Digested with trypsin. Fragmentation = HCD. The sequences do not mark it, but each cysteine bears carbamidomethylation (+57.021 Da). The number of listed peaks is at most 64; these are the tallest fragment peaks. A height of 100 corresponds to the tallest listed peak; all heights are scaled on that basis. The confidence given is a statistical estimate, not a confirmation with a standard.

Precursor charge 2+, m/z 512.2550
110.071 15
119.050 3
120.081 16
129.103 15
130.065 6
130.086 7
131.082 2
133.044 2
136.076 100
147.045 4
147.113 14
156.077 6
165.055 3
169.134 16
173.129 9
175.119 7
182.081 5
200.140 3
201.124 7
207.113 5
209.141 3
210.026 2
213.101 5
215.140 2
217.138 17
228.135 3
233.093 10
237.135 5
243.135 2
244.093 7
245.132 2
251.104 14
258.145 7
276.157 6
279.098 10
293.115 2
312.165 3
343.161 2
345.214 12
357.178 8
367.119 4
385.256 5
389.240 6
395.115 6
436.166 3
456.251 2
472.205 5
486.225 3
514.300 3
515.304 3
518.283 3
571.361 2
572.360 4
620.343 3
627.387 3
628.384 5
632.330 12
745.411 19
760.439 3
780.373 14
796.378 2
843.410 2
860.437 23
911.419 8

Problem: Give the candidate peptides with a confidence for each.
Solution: YDINELEK
Confidence: 0.99
Other possibilities: none close

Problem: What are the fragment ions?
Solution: y1-H2O (129.103) | y1-NH3 (130.086) | imm. Y (136.076) | y1 (147.113) | internal-IN-CO (200.140) | internal-EL-CO (215.140) | internal-IN (228.135) | internal-EL (243.135) | internal-NE (244.093) | a2 (251.104) | y2-H2O (258.145) | y2 (276.157) | b2 (279.098) | internal-DIN (343.161) | internal-INE (357.178) | y3 (389.240) | internal-DINE (472.205) | internal-NELE (486.225) | y4 (518.283) | y5 (632.330) | y6 (745.411) | y7-NH3 (843.410) | y7 (860.437)